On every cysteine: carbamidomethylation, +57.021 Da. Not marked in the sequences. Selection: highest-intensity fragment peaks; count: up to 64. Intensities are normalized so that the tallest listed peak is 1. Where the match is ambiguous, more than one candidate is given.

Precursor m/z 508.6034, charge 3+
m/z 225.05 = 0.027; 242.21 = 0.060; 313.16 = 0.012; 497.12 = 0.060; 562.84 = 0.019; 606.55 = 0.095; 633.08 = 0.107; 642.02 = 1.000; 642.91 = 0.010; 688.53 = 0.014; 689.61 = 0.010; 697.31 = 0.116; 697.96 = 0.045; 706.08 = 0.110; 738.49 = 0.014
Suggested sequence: IQASGETVGLHHFK, 0.90
Modifications: none
Precursor mass error: -0.6 ppm
Share of listed intensity explained: 90%
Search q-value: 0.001
Precursor neutral mass: 1522.788 Da
Order taken from the database: S4-V8, G9-K14
Ions assigned:
b2-NH3 225.05
b2 242.21
y11(2+) 606.55
y12-H2O(2+) 633.08
y12(2+) 642.02
y13-H2O(2+) or y13-NH3(2+) 697.31
y13(2+) 706.08
y6 738.49

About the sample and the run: Organism: Arabidopsis thaliana. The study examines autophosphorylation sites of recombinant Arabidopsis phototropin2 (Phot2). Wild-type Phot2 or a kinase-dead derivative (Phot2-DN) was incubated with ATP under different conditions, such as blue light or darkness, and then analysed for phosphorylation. The proteins underwent trypsin digestion. Mass spectrometer LTQ Orbitrap, fragmentation CID. MS2 resolution: low (0.5 m/z tolerance).